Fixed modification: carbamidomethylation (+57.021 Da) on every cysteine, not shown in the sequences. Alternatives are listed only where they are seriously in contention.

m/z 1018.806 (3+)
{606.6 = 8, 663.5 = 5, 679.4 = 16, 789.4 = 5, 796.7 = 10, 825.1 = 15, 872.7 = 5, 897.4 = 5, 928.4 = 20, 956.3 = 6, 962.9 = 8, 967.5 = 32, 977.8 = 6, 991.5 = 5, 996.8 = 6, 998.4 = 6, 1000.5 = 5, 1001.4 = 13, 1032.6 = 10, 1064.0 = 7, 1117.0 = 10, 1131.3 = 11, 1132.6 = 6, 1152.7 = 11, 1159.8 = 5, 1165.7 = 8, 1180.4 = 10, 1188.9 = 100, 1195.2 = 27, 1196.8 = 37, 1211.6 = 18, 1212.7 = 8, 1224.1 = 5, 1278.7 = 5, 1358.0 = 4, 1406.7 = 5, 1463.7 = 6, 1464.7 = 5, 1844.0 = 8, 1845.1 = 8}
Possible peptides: {"GLP(ox)GPP(ox)GAP(ox)GPQGFQGPPGEPGEP(ox)GGSGPMGPR": "35%", "anything else": "65%"}
Observed mass: 3053.396 Da
Peak assignments: 1188.9 -> y25++, 928.4 -> y10, 1211.6 -> y13, 679.4 -> b8, 825.1 -> y18++, 796.7 -> y17++, 606.6 -> y13++, 1845.1 -> b20 iso1, 1844.0 -> b20, 1212.7 -> y13 iso1, 1064.0 -> b23++, 1463.7 -> b16, 1406.7 -> b15, 1278.7 -> b14, 1224.1 -> y26++, 1464.7 -> b16 iso1

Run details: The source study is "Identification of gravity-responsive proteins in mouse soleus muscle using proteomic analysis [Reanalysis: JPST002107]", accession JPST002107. Origin (species): Mus musculus. Experimental condition: strain: C57BL/6J; material: soleus muscle; treatment: hypergravity. The peptides come from proteins digested with trypsin. Run on LTQ Orbitrap Elite. Fragments were measured at unit resolution, so match them within 0.5 m/z.